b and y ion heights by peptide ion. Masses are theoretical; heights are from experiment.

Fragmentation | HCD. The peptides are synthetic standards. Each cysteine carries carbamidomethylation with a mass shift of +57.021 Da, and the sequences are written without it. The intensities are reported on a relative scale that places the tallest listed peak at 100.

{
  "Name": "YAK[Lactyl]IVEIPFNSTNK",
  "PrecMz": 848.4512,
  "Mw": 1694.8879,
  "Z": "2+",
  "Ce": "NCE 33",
  "peaks": [[147.11,5,"y1+"],[235.11,5,"b2+"],[261.16,4,"y2+"],[362.20,5,"y3+"],[435.22,100,"b3+"],[445.26,1,"b7++"],[449.24,10,"y4+"],[548.31,10,"b4+"],[563.28,11,"y5+"],[647.38,3,"b5+"],[710.35,4,"y6+"],[731.40,1,"y12++"],[776.42,3,"b6+"],[807.40,99,"y7+"],[920.48,20,"y8+"],[1049.53,21,"y9+"],[1148.59,38,"y10+"],[1261.68,17,"y11+"],[1461.79,1,"y12+"]]
}

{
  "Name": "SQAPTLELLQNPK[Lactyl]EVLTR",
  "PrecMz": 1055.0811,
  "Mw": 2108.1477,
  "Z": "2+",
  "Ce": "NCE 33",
  "peaks": [[175.12,35,"y1+"],[216.10,39,"b2+"],[276.17,11,"y2+"],[287.14,15,"b3+"],[389.25,21,"y3+"],[488.32,17,"y4+"],[598.32,5,"b6+"],[617.36,12,"y5+"],[727.36,8,"b7+"],[840.45,9,"b8+"],[912.02,5,"y15++"],[914.53,100,"y7+"],[1028.57,87,"y8+"],[1081.59,5,"b10+"],[1156.63,91,"y9+"],[1269.72,79,"y10+"],[1382.80,74,"y11+"],[1511.84,61,"y12+"],[1624.93,13,"y13+"],[1725.97,8,"y14+"],[1823.03,30,"y15+"],[1894.06,5,"y16+"]]
}

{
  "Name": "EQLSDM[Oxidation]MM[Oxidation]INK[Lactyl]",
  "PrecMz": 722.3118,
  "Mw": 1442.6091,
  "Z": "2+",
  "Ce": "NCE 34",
  "peaks": [[258.11,100,"b2+"],[333.18,84,"y2+"],[371.19,23,"b3+"],[446.26,62,"y3+"],[458.22,18,"b4+"],[593.30,43,"y4+"]]
}

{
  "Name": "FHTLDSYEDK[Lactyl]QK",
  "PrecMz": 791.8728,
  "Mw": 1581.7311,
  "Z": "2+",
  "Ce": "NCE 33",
  "peaks": [[147.11,55,"y1+"],[275.17,9,"y2+"],[285.13,100,"b2+"],[386.18,15,"b3+"],[475.29,9,"y3+"],[969.45,12,"y7+"],[1084.48,13,"y8+"],[1197.56,14,"y9+"],[1298.61,31,"y10+"]]
}